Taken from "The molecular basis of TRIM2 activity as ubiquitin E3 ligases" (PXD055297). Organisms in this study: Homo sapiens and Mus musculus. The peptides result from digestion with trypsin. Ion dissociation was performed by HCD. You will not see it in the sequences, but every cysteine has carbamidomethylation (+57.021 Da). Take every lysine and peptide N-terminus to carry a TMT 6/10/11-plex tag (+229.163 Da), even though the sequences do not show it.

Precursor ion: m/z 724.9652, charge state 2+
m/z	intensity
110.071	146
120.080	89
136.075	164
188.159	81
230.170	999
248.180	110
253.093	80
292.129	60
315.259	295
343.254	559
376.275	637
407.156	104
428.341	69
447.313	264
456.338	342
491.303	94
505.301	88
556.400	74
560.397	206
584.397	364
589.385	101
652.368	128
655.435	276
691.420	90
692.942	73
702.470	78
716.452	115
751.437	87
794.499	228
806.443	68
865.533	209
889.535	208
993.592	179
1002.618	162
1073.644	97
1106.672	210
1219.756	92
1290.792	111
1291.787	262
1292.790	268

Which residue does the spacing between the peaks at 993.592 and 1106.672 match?
Observed 113.080, residue mass 113.084, matched to leucine or isoleucine (L/I).

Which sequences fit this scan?
LLQAAYLAK (very high, 99%)

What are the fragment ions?
mz,ion
136.08,imm Y
230.17,cleaved tag
315.26,a1
343.25,b1
376.28,y1
428.34,a2
447.31,y2
456.34,b2
556.40,a3
560.40,y3
584.40,b3
655.44,b4
716.45,precursor-NH3 2+
794.50,y5
865.53,y6
889.54,b6
993.59,y7
1002.62,b7
1106.67,y8

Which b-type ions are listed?
b1, b2, b3, b4, b6 and b7.

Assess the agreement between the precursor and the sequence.
Theoretical m/z = 724.9657, thus error = -0.7 ppm.

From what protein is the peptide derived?
Plexin-A2 (PLXNA2, O75051, Homo sapiens), residues 309 to 317 (other genes whose proteins hold it: 1).